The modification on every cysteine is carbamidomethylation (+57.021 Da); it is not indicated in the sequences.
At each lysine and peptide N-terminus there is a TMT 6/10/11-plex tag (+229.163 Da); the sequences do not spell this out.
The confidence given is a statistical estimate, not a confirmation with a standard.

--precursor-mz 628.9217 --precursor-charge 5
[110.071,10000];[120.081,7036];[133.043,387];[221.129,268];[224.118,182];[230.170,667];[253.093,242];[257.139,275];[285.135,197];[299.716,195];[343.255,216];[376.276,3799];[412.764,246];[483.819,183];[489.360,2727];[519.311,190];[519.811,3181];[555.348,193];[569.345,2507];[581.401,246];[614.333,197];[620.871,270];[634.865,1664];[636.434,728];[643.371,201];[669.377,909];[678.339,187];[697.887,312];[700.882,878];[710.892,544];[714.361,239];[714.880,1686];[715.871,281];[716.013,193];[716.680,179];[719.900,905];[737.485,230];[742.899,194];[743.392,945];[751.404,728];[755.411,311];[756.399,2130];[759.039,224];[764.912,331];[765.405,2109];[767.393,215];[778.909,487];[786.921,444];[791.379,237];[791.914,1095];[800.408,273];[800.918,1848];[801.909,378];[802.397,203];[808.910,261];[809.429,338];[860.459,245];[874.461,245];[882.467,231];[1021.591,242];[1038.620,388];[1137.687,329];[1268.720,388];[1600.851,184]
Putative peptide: LVRPEVDVM[+15.9949]CTAFH[+15.9949]DNEETFLK
Posterior probability: 70%
Neutral mass: 3139.572 Da
What each peak is: 110.071 [imm H] | 120.081 [imm F] | 133.043 [imm C(cam)] | 230.170 [intact tag] | 299.716 [b3 2+] | 343.255 [b1] | 376.276 [y1] | 412.764 [b5 2+] | 489.360 [y2] | 519.811 [b7 2+] | 569.345 [b8 2+] | 581.401 [b3-NH3] | 636.434 [y3] | 714.361 [b10-NH3 2+] | 716.013 [b16 3+] | 737.485 [y4] | 759.039 [b17 3+] | 800.408 [b12-NH3 2+] | 808.910 [b12 2+] | 882.467 [b13 2+] | 1021.591 [b7-NH3] | 1038.620 [b7] | 1137.687 [b8]

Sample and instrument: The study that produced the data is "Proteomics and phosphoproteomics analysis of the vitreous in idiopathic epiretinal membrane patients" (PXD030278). Origin (species): Homo sapiens. The sample: material: vitreous humor. The peptides come from proteins digested with trypsin. Instrument: Orbitrap Exploris 480, HCD.